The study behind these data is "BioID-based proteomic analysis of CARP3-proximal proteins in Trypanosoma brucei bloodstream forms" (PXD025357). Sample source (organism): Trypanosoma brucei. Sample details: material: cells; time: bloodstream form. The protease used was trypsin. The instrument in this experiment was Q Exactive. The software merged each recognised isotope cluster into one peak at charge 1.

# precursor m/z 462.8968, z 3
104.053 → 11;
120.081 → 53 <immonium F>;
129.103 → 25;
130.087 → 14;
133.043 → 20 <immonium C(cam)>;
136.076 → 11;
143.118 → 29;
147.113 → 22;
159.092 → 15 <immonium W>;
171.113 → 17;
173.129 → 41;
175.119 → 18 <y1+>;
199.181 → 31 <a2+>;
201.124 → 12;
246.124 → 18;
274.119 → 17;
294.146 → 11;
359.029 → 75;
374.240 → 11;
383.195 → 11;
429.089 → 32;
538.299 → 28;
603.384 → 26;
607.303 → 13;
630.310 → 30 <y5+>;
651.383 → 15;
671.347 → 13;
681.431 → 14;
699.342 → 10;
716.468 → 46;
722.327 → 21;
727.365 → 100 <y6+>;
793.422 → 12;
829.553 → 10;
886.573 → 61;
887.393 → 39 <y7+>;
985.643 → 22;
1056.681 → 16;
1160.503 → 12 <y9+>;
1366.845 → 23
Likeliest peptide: ILSWC(cam)PHNFGR (99%)
Mods: carbamidomethylation on C5 | Mass error: +1.7 ppm | Intensity explained: 32% | Bonds covered: 5 of 10 | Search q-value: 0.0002 | Source protein: Serine/threonine-protein phosphatase (TB927.1.4050, Q4GYH2) | Location: 139-149 | Neutral mass: 1385.669 Da